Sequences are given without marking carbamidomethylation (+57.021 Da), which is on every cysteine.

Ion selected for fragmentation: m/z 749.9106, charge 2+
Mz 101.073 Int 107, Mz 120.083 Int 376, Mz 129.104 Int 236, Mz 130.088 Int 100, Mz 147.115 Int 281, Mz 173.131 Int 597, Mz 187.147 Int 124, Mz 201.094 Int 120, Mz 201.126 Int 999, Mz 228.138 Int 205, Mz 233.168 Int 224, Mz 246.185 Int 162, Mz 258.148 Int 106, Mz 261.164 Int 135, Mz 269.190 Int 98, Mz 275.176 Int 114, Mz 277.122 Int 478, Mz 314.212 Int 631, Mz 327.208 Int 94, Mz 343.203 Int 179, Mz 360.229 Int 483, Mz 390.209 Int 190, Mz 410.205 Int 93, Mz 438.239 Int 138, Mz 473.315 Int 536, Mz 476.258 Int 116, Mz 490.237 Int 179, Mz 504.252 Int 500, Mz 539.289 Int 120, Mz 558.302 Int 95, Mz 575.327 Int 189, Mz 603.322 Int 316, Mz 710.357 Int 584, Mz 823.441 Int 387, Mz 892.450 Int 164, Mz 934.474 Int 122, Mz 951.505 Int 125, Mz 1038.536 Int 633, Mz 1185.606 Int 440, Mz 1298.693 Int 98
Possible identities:
* SLLFSQLGNTYQK [near certain]
Calculated mass: 1497.7827 Da
Error: +15.9 ppm
Share of listed intensity explained: 61%
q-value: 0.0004
From protein: UDP-N-acetylmuramoyl-L-alanyl-D-glutamate--2,6-diaminopimelate ligase (murE, A0AAW8RCS5)
Location: 220-232
Species: Carnobacterium divergens
Precursor neutral mass: 1497.807 Da
Residues whose order the peaks leave open: S1-L2, G8-N9
What each peak is:
Mz 101.073 Int 107 "imm(Q)", Mz 120.083 Int 376 "imm(F)", Mz 129.104 Int 236 "y1-H2O", Mz 130.088 Int 100 "y1-NH3", Mz 147.115 Int 281 "y1", Mz 173.131 Int 597 "a2", Mz 187.147 Int 124 "unknown", Mz 201.094 Int 120 "unknown", Mz 201.126 Int 999 "b2", Mz 228.138 Int 205 "unknown", Mz 233.168 Int 224 "internal LF-CO", Mz 246.185 Int 162 "unknown", Mz 258.148 Int 106 "y2-NH3", Mz 261.164 Int 135 "internal LF", Mz 269.190 Int 98 "unknown", Mz 275.176 Int 114 "y2", Mz 277.122 Int 478 "unknown", Mz 314.212 Int 631 "b3", Mz 327.208 Int 94 "unknown", Mz 343.203 Int 179 "unknown", Mz 360.229 Int 483 "unknown", Mz 390.209 Int 190 "unknown", Mz 410.205 Int 93 "unknown", Mz 438.239 Int 138 "y3", Mz 473.315 Int 536 "unknown", Mz 476.258 Int 116 "y8^2", Mz 490.237 Int 179 "unknown", Mz 504.252 Int 500 "unknown", Mz 539.289 Int 120 "y4", Mz 558.302 Int 95 "unknown", Mz 575.327 Int 189 "unknown", Mz 603.322 Int 316 "unknown", Mz 710.357 Int 584 "y6", Mz 823.441 Int 387 "y7", Mz 892.450 Int 164 "unknown", Mz 934.474 Int 122 "y8-NH3", Mz 951.505 Int 125 "y8", Mz 1038.536 Int 633 "y9", Mz 1185.606 Int 440 "y10", Mz 1298.693 Int 98 "y11"

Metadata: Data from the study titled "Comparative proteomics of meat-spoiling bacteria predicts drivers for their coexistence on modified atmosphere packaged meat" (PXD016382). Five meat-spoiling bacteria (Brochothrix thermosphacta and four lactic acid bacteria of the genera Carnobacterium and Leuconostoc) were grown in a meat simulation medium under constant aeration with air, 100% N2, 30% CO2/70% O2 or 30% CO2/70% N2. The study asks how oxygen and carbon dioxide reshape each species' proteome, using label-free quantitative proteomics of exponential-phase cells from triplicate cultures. Sample details: material: bacterial cells; medium: meat simulation medium; time: exponential growth phase. Digestion was done with trypsin. Spectra were acquired by HCD fragmentation; the instrument was Q Exactive HF-X.